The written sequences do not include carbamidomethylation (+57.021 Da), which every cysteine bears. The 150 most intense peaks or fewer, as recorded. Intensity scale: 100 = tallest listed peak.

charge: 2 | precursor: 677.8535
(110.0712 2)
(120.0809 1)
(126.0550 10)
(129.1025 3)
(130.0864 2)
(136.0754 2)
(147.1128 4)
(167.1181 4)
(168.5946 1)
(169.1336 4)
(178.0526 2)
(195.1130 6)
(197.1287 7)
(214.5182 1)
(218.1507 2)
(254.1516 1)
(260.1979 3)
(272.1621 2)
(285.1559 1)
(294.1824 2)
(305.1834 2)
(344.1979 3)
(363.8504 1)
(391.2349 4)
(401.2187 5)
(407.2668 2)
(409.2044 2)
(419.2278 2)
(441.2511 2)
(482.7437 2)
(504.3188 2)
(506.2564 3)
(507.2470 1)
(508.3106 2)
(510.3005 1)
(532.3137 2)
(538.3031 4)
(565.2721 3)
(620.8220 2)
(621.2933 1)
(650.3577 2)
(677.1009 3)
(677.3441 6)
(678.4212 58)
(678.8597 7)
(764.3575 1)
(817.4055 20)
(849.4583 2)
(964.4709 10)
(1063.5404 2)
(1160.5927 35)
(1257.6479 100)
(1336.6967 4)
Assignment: PPPVFPVDNSSAK 99%
Chemical formula: C62H95N15O19; Theoretical neutral mass: 1353.6929 Da; Matched intensity: 65%; Species: Homo sapiens; Measured neutral mass: 1353.692 Da
What each peak is: 120.0809 F immonium; 129.1025 y(1)-H2O; 130.0864 y(1)-NH3; 147.1128 y(1); 167.1181 a(2); 169.1336 internal PV-CO; 195.1130 b(2); 197.1287 internal PV; 218.1507 y(2); 294.1824 internal PPV; 305.1834 y(3); 344.1979 internal PVF; 391.2349 b(4); 409.2044 y(8)(2+); 441.2511 internal PPVF; 482.7437 y(9)(2+); 506.2564 y(5); 538.3031 b(5); 620.8220 y(12)-NH3(2+); 621.2933 y(6); 817.4055 y(8); 849.4583 b(8); 964.4709 y(9); 1063.5404 y(10); 1160.5927 y(11); 1257.6479 y(12)

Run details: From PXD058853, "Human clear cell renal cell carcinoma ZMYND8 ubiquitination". Organism of origin: Homo sapiens. Recorded for this sample: strain: HEK293T; material: cell lysate immunoprecipitate; genotype: overexpression of tagged ZMYND8, ubiquitin and SPOP. The sample was digested using trypsin. The instrument was LTQ Orbitrap Elite. Note that fragments of known charge are reported as if singly charged.